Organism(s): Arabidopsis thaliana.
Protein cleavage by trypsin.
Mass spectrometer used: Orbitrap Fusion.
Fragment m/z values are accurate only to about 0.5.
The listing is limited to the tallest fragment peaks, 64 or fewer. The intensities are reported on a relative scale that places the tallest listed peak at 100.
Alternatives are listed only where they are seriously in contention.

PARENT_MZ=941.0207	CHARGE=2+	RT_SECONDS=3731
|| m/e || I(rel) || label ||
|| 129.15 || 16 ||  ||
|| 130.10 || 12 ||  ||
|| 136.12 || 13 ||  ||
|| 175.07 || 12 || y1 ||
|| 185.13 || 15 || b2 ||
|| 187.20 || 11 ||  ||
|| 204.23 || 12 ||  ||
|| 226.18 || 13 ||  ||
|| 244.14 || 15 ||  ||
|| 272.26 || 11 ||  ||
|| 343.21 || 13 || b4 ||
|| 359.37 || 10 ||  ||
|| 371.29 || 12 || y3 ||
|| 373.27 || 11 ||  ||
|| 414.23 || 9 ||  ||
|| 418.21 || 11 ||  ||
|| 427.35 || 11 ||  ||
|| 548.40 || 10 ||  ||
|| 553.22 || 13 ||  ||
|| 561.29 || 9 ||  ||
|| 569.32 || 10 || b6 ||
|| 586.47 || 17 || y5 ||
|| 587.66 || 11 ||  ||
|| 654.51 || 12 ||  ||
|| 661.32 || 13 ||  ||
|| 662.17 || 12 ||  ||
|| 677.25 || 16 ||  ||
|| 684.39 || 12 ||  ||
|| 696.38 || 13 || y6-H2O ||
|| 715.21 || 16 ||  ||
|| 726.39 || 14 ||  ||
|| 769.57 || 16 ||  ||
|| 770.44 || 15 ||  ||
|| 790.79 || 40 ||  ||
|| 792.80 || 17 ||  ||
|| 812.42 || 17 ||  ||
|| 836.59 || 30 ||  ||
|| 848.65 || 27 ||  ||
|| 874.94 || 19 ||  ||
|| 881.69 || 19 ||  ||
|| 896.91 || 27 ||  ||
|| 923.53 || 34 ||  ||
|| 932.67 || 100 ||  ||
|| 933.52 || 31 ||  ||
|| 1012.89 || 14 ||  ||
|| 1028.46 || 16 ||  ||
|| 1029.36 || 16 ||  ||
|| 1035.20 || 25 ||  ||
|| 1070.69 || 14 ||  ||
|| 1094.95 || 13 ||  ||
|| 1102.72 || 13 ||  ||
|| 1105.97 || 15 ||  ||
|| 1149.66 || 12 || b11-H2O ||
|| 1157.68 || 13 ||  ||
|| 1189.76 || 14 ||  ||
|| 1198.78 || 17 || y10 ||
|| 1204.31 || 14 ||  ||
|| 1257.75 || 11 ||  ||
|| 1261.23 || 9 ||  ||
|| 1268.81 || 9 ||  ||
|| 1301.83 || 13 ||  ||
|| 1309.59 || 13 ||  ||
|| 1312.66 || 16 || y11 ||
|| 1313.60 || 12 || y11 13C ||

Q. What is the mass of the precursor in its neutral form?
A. Multiplying (m/z − 1.00728) by 2 gives a neutral mass of 1880.027 Da.

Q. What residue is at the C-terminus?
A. Residue: arginine (R).

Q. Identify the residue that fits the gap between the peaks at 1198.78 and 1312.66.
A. The difference is 113.88, which corresponds to asparagine (N), residue mass 114.04.

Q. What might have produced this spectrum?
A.
- AIGTLLNSHFLQQSPVR (0.99)

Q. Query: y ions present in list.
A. y1, y3, y5, y10 and y11.

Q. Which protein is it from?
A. ADP-ribosylation factor GTPase-activating protein AGD4 (AGD4, Q9SMX5), residues 419 to 435; the same sequence is also encoded elsewhere (other genes: 1).

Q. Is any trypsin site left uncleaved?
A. Missed sites: 0.

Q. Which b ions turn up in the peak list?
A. b2, b4 and b6.